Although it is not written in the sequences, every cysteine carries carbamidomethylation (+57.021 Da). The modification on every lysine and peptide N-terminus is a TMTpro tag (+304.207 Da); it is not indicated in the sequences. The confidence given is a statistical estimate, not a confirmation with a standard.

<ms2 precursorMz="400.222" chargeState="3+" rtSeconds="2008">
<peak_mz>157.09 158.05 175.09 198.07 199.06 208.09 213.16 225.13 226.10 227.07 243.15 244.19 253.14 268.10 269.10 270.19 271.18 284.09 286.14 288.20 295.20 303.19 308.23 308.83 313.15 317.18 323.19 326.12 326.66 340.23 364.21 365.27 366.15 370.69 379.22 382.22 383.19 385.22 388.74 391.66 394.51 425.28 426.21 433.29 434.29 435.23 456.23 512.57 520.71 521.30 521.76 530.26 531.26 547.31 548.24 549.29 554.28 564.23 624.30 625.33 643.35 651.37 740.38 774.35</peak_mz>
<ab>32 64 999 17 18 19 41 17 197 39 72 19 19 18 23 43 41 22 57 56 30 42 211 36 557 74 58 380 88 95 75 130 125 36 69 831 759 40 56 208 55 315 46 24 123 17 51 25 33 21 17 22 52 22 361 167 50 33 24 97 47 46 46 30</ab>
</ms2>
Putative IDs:
#1 ENPEHLR [99%]
PTMs: only the fixed ones
Share of listed intensity explained: 36%
Observed mass: 1197.644 Da
Residues whose order the peaks leave open: none
Fragment ions:
175.09 → y(1)
288.20 → y(2)
326.12 → y(5) 2+
425.28 → y(3)
426.21 → y(3) M+1
434.29 → b(1)
435.23 → b(1) M+1
456.23 → b(5) 2+
530.26 → b(2)-H2O
548.24 → b(2)
549.29 → b(2) M+1
554.28 → y(4)
651.37 → y(5)
774.35 → b(4)

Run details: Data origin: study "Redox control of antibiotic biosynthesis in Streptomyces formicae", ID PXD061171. The biological material was derived from Streptomyces formicae. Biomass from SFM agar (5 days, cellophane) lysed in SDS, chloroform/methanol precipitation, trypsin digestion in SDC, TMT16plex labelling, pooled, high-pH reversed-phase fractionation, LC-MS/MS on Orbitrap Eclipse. Sample details: material: whole-cell biomass; medium: SFM agar; time: 5 days growth. Proteins were digested with trypsin. Run on Orbitrap Eclipse, fragmented with CID. Fragment tolerance: 0.5 m/z.